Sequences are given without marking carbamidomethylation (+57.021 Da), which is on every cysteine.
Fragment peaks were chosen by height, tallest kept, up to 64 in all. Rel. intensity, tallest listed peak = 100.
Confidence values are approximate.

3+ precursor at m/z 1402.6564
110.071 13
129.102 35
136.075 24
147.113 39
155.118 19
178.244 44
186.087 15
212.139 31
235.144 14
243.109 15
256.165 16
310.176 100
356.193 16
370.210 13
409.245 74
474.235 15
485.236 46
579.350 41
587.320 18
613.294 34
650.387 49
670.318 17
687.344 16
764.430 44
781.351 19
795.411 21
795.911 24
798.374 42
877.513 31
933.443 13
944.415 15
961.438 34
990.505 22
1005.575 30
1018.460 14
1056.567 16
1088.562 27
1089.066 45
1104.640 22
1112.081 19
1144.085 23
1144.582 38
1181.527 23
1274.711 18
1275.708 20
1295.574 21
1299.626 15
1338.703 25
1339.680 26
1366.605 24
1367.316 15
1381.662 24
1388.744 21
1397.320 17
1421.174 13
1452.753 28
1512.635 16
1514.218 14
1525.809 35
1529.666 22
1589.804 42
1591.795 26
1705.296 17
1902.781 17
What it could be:
1. [Delta:H(2)C(2)]-TKNDGAGQYGYNAYSNGDQPVYNIHNSM[Oxidation]VQLNAGIVYK 0.70
Observed mass: 4204.947 Da
Fragment ions: 110.071 is immonium H, 129.102 is y1-H2O, 136.075 is immonium Y, 147.113 is y1, 186.087 is int GQ, 243.109 is int NAG, 256.165 is b2, 310.176 is y2, 356.193 is int QLN, 370.210 is b3, 409.245 is y3, 474.235 is int PVYN, 485.236 is b4, 579.350 is y5, 587.320 is int PVYNI, 613.294 is b6, 650.387 is y6, 670.318 is b7, 764.430 is y7, 781.351 is b8-NH3, 795.411 is y14^2, 795.911 is y14^2 M+1, 798.374 is b8, 877.513 is y8, 933.443 is a9, 944.415 is b9-NH3, 961.438 is b9, 990.505 is y17^2, 1005.575 is y9, 1018.460 is b10, 1056.567 is y19-CH4SO^2, 1088.562 is y19^2, 1089.066 is y19^2 M+1, 1104.640 is y10, 1144.085 is y20-NH3^2, 1144.582 is y20-NH3^2 M+1, 1181.527 is b11, 1274.711 is y12-CH4SO, 1275.708 is y12-CH4SO M+1, 1295.574 is b12, 1338.703 is y12, 1366.605 is b13, 1452.753 is y13, 1512.635 is b14-NH3, 1525.809 is y14-CH4SO, 1529.666 is b14, 1589.804 is y14, 1902.781 is b18

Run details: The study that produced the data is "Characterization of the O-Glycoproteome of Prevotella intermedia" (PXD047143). Biological source: Prevotella intermedia ATCC 25611 = DSM 20706. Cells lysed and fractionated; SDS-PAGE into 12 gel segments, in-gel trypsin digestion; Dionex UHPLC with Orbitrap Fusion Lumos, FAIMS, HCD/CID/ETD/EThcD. The protease used was trypsin. These spectra were measured on Orbitrap Fusion Lumos.